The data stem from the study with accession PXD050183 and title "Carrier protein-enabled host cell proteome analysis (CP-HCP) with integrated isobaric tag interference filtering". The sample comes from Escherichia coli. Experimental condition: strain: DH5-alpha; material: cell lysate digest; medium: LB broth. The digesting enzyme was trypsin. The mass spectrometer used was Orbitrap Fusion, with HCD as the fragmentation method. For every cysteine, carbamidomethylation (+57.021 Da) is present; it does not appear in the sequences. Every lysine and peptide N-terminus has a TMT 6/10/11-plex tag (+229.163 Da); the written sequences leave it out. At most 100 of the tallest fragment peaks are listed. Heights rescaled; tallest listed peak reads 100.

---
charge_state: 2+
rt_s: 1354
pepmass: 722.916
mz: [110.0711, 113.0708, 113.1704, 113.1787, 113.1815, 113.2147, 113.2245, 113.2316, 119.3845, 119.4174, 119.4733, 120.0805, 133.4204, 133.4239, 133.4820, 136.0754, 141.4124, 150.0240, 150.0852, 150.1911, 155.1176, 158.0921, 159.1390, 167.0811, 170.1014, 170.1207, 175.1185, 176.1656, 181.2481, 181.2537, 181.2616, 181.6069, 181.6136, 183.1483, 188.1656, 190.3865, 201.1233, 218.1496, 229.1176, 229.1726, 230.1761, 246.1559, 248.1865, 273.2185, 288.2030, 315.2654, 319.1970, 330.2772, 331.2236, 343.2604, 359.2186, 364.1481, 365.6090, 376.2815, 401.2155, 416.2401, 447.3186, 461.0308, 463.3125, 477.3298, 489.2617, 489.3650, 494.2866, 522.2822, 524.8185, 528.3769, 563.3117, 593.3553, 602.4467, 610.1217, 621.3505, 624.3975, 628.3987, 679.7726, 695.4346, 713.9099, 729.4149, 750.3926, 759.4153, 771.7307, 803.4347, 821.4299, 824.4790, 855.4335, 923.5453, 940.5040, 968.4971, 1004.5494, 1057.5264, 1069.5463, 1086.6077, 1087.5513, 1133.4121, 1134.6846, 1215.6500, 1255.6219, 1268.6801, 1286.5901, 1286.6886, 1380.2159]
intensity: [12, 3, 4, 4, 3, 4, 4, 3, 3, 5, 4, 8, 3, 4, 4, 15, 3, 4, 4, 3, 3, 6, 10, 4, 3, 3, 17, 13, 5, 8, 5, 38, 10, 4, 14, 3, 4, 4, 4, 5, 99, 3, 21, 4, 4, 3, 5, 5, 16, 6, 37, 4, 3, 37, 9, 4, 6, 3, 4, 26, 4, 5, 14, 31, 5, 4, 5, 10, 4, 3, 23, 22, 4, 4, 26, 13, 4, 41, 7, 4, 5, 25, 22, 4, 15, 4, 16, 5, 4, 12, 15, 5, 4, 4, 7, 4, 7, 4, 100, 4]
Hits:
1. EYVEAFTK - 0.99
Modified residues: only the fixed ones
Monoisotopic mass: 1443.8015 Da
Intensity explained: 41%
Source protein: ATP synthase subunit alpha (atpA, P0ABB2)
Taxon: Escherichia coli
Observed mass: 1443.817 Da
Peaks accounted for:
120.0805: imm F
136.0754: imm Y
331.2236: a1
359.2186: b1
376.2815: y1
477.3298: y2
494.2866: a2
522.2822: b2
593.3553: a3
621.3505: b3
624.3975: y3
695.4346: y4
713.9099: prec-H2O^2
750.3926: b4
803.4347: b5-H2O
821.4299: b5
824.4790: y5
923.5453: y6
940.5040: a6
968.4971: b6
1069.5463: b7
1086.6077: y7